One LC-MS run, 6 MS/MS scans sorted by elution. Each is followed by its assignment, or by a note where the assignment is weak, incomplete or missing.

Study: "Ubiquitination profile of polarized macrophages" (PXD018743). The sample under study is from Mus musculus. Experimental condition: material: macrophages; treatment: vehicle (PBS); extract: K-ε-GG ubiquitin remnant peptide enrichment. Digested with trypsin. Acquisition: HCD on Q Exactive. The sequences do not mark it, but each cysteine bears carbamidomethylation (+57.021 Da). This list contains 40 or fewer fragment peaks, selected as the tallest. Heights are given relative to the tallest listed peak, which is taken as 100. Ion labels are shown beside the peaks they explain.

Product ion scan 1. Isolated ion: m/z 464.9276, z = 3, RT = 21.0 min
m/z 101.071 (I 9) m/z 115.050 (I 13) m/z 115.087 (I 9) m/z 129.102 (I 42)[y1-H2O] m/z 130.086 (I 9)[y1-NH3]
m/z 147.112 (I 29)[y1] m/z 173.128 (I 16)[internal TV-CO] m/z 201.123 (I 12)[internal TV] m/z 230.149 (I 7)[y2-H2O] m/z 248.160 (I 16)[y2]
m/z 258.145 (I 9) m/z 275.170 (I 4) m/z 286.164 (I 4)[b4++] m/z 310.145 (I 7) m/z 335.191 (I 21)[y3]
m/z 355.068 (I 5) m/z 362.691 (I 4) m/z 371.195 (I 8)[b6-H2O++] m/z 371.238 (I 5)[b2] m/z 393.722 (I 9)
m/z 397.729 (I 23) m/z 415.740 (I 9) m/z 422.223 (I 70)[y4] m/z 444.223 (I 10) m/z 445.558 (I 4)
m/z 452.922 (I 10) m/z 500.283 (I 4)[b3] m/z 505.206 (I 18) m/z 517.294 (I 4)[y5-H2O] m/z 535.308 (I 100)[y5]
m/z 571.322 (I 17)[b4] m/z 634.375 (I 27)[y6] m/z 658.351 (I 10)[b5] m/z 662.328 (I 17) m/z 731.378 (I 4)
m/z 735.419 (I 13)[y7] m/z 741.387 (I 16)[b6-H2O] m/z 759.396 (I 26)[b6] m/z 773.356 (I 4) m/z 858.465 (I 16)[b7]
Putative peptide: KK(+114.04)EASTVLSSTK (fair); or K(+114.04)KEASTVLSSTK (speculative)

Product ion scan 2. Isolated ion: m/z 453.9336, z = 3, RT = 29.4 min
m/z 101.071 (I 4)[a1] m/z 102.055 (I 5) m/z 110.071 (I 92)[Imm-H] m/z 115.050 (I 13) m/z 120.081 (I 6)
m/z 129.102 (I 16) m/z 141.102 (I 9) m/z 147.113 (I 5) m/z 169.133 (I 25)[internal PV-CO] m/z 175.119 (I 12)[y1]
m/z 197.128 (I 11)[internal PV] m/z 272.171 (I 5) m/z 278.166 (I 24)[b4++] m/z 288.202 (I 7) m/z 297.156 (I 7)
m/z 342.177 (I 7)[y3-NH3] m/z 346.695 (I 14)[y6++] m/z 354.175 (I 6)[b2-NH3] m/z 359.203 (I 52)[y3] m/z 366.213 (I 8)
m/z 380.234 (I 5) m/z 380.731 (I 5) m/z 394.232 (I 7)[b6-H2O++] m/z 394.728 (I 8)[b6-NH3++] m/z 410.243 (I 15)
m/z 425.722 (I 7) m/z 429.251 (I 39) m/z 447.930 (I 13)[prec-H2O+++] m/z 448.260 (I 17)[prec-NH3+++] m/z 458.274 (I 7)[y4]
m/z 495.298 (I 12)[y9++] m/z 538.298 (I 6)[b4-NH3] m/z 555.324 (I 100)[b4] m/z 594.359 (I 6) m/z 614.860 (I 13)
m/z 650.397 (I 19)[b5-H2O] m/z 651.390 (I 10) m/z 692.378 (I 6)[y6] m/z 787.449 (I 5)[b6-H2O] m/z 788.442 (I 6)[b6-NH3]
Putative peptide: QK(+114.04)ALLHPVPSR (firm)
Modifications: a diglycine remnant of ubiquitin on K2
Calculated mass: 1358.7783 Da
Species: Mus musculus

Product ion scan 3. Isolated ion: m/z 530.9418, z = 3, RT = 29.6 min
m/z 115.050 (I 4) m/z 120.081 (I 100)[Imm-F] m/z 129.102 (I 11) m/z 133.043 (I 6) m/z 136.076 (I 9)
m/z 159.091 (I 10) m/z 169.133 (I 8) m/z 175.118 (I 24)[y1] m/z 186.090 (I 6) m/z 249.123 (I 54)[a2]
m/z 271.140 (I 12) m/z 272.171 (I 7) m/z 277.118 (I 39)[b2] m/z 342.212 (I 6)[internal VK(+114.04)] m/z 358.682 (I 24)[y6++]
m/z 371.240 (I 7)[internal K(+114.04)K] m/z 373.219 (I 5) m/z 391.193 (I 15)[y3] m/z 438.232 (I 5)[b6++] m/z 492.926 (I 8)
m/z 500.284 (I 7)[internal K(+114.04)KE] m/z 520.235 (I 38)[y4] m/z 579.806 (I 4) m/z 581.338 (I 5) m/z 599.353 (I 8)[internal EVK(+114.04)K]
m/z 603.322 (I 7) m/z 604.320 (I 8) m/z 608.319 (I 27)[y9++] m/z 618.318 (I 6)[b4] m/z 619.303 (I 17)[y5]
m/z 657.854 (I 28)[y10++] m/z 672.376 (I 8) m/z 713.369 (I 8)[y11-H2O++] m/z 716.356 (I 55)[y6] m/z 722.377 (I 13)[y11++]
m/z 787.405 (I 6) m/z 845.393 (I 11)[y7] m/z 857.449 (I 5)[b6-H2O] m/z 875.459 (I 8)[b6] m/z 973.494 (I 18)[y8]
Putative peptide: FEVK(+114.04)KEPVETDR (firm)
Modifications: a diglycine remnant of ubiquitin on K4
Calculated mass: 1589.8049 Da
Species: Mus musculus

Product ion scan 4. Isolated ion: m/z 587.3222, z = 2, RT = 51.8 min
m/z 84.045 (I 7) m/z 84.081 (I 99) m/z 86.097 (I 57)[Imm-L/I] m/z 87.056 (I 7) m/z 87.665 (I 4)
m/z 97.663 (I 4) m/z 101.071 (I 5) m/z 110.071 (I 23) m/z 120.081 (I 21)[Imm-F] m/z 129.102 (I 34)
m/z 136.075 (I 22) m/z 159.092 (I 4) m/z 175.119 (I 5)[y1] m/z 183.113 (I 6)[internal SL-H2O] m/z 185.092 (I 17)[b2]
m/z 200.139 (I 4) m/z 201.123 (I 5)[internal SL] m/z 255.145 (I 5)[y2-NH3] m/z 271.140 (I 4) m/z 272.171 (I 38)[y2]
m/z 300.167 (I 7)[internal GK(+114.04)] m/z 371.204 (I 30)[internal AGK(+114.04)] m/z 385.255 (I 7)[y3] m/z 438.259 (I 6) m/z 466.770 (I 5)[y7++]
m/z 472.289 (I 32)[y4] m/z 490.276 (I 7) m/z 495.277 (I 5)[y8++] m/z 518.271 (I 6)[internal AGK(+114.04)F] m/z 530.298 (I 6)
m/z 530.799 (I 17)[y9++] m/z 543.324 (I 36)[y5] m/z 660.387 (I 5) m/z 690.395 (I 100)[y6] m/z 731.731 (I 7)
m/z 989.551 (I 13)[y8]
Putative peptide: (+42.01)-AAGK(+114.04)FASLPR (firm)
Modifications: acetylation on the N-terminus and a diglycine remnant of ubiquitin on K4
Calculated mass: 1172.6302 Da
Species: Mus musculus

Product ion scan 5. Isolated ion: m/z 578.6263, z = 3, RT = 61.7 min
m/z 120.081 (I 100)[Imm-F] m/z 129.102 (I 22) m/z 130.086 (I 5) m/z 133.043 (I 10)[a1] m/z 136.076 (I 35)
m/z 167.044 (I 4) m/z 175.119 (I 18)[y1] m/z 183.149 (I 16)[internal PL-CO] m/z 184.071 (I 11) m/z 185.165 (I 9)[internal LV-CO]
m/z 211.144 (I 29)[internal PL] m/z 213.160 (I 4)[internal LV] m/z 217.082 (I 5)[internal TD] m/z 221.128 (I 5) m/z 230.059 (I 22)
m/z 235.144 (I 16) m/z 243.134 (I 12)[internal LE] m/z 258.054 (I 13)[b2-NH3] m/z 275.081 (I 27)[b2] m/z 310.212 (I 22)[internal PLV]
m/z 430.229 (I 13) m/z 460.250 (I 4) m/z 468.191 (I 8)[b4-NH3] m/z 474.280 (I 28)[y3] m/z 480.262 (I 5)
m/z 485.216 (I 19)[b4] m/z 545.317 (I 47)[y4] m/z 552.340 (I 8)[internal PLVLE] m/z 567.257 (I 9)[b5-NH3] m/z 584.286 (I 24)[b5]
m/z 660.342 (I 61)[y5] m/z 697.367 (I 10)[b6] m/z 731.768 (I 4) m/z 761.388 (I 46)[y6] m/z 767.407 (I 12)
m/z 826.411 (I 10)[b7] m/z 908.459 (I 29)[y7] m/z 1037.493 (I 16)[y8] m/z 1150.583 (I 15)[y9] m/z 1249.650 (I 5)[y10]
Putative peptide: CNPLVLEFTDAGK(+114.04)R (firm)
Modifications: a diglycine remnant of ubiquitin on K13
Calculated mass: 1732.8567 Da
Species: Mus musculus

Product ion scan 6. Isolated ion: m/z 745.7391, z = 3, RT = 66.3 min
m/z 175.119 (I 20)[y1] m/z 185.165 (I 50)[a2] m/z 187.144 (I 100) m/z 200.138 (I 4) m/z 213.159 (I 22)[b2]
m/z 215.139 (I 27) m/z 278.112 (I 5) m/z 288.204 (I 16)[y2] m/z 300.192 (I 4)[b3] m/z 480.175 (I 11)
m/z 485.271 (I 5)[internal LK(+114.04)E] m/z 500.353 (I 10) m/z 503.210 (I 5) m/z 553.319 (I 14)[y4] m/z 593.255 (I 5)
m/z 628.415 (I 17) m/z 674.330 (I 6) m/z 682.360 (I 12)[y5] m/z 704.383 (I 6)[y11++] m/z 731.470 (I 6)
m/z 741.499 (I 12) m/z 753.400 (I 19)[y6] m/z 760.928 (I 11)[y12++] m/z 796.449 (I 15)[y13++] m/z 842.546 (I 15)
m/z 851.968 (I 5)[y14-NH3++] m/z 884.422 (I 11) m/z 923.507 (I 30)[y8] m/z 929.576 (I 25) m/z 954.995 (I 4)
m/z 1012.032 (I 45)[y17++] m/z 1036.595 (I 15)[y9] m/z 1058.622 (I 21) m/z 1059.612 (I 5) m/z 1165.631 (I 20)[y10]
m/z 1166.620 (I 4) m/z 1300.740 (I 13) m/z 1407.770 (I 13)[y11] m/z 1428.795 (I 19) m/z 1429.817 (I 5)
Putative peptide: LVSSEQALK(+114.04)ELGLAEHQLR (firm)
Modifications: a diglycine remnant of ubiquitin on K9
Calculated mass: 2234.2019 Da
Species: Mus musculus